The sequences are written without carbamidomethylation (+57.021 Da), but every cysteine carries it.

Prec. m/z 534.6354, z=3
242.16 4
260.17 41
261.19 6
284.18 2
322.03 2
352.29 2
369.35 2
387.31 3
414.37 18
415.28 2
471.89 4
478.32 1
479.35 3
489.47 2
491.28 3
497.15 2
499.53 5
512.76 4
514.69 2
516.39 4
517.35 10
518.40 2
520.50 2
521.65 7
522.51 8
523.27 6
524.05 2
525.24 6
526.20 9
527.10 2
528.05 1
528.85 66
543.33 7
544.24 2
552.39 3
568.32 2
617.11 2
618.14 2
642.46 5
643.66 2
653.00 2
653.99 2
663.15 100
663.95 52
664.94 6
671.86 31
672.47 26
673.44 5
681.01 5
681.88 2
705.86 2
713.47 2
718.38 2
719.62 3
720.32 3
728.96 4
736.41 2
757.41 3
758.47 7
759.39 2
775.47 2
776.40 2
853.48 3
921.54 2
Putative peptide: QLKEFEGKVPADIK
Estimated confidence: very high
Modifications: none | Molecular formula: C73H120N18O22 | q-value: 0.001
What each peak is:
- b12-H2O^2, 663.15
- p-H2O^3, 528.85
- y2, 260.17
- b12^2, 671.86
- y8^2, 414.37
- y5-NH3, 526.20
- y5, 543.33
- b6-NH3, 758.47
- y12^2, 681.01
- y6, 642.46
- y10^2, 552.39
- b6-H2O, 757.41
- b6, 775.47
- y5 M+1, 544.24
- y5-NH3 M+1, 527.10
- b6-NH3 M+1, 759.39

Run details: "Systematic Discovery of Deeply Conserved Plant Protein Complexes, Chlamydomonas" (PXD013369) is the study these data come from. Origin (species): Chlamydomonas reinhardtii. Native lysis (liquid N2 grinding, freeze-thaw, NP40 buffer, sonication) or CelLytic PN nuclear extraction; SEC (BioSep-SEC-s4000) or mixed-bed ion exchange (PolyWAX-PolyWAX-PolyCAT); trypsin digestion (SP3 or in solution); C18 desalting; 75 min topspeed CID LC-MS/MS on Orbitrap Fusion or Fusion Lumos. Sample conditions: run type: fraction series; strain: UTEX 2337 (cell wall-less); material: whole cells; extract: nuclear extract (CelLytic PN kit); method: size exclusion fractionation (BioSep-SEC-s4000), Orbitrap Fusion; fraction: 27. Cleavage enzyme: trypsin. MS2 resolution: low (0.5 m/z tolerance).